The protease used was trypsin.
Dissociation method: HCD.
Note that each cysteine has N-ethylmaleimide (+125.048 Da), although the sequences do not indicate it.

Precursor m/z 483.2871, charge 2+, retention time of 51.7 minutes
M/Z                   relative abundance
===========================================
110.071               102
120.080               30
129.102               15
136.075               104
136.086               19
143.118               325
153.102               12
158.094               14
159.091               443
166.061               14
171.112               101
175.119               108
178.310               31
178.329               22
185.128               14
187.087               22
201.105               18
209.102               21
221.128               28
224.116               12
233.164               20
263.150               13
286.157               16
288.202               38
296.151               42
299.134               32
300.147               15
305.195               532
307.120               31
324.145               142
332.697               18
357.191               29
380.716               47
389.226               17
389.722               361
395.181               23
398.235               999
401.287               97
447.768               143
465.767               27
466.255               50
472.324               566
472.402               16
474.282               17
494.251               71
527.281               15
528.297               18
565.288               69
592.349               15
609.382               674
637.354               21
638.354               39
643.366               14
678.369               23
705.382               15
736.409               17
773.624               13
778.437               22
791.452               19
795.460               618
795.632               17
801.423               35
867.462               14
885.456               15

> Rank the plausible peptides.
AVWHAIIR
Match confidence: secure
Lower-ranked matches: none found

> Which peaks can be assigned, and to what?
110.071 (H immonium); 143.118 (a2); 153.102 (b2-H2O); 158.094 (y1-NH3); 159.091 (W immonium); 171.112 (b2); 175.119 (y1); 185.128 (AI internal); 209.102 (HA internal); 286.157 (VW internal); 288.202 (y2); 296.151 (WH-CO internal); 305.195 (y5²⁺); 324.145 (WH internal); 357.191 (b3); 389.722 (y6-NH3²⁺); 395.181 (WHA internal); 398.235 (y6²⁺); 401.287 (y3); 447.768 (y7²⁺); 466.255 (a4); 472.324 (y4); 474.282 (precursor-H2O²⁺); 494.251 (b4); 565.288 (b5); 609.382 (y5); 678.369 (b6); 778.437 (y6-NH3); 791.452 (b7); 795.460 (y6)

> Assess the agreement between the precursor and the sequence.
Theoretical m/z = 483.2876, thus error = -1.1 ppm.

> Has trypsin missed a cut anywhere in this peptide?
There are none.

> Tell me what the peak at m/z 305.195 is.
The peak at m/z 305.195 comes from y5²⁺, that is, the last 5 residues (HAIIR), charge 2+.

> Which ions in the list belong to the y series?
y1, y2, y3, y4, y5, y6 and y7.